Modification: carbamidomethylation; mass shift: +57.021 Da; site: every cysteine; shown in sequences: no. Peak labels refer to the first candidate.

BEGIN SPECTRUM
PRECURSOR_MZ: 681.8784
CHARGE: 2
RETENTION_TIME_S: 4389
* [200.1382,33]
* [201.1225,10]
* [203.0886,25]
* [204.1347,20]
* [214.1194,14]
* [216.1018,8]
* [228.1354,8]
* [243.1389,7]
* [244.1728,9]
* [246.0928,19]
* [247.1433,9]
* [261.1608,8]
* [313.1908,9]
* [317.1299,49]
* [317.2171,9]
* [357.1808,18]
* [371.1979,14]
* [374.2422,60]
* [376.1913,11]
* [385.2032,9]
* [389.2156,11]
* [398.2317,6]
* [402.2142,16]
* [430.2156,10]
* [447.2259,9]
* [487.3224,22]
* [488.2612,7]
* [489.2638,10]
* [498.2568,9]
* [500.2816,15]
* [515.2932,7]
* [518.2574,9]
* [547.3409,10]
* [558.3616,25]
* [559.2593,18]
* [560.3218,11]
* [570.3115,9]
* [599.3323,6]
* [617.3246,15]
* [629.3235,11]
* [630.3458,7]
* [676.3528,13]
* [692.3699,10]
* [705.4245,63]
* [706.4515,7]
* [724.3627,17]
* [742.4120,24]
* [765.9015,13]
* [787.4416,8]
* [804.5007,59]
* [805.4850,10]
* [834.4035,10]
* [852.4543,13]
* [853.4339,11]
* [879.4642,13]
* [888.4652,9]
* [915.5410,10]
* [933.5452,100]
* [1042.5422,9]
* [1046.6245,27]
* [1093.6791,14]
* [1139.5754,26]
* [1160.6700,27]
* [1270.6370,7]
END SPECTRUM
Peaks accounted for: 933.5452 = y9, 705.4245 = y7, 374.2422 = y4, 804.5007 = y8, 317.1299 = b3, 200.1382 = int. NI-CO, 1046.6245 = y10, 1160.6700 = y11, 203.0886 = b2, 558.3616 = y6, 487.3224 = y5, 204.1347 = y2, 246.0928 = int. MN, 357.1808 = int. NIE, 559.2593 = b5, 915.5410 = y9-H2O, 430.2156 = b4, 247.1433 = int. VF, 317.2171 = y3, 447.2259 = int. EVFA, 228.1354 = int. NI, 515.2932 = y10-NH3++
Candidate: AMNIEVFAIGIGK
ID confidence: 99%
Mods: none | Calculated mass: 1361.7377 Da | Error: +3.3 ppm | Explained intensity: 57% | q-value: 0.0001 | Observed mass: 1361.742 Da | Residues whose order the peaks leave open: A1-M2, G12-K13

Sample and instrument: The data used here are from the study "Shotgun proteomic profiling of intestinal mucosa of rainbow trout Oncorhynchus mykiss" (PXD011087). Sample species: Oncorhynchus mykiss. The sample: material: posterior intestinal mucosa; treatment: mock exposure (sterile tryptic soya broth); time: 3 days post exposure; extract: FASP tryptic digest. The protein sample was treated with trypsin for digestion. MS instrument: TripleTOF 5600.